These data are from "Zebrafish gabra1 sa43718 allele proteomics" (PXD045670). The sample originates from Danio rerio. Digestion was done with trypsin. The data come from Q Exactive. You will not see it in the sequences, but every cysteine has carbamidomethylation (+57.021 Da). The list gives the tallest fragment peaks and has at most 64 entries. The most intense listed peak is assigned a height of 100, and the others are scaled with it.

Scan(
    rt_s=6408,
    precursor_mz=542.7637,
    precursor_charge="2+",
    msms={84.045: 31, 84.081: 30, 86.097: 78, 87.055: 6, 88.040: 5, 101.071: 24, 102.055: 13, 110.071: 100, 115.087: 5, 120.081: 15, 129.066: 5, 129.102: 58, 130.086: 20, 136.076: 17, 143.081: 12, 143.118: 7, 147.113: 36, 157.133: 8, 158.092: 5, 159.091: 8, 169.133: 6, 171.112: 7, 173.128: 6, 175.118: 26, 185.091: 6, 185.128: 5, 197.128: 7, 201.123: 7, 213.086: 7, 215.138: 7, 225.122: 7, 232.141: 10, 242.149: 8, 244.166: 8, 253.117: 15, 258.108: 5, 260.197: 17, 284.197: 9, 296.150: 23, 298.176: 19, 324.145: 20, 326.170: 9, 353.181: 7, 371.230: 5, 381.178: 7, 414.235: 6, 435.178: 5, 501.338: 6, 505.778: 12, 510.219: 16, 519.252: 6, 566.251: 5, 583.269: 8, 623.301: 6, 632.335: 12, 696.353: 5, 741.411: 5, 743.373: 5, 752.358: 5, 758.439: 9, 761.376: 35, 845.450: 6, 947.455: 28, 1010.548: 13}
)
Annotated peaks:
| m/z | ion |
|---|---|
| 84.05 | immonium E-H2O |
| 86.10 | immonium L/I |
| 102.06 | immonium E |
| 110.07 | immonium H |
| 158.09 | y1-NH3 |
| 159.09 | immonium W |
| 175.12 | y1 |
| 232.14 | y2 |
| 296.15 | a2 |
| 324.15 | b2 |
| 435.18 | b3-H2O |
| 519.25 | y5 |
| 632.34 | y6 |
| 743.37 | y7-H2O |
| 761.38 | y7 |
| 947.46 | y8 |
First choice: HWELTGEGR
Assignment confidence: 99%
PTMs: none | Chemical formula: C47H69N15O15 | From protein: Phenylalanine--tRNA ligase alpha subunit (farsa, Q1JPX3) | Organism: Danio rerio | Residues the ladder does not order: T5-E7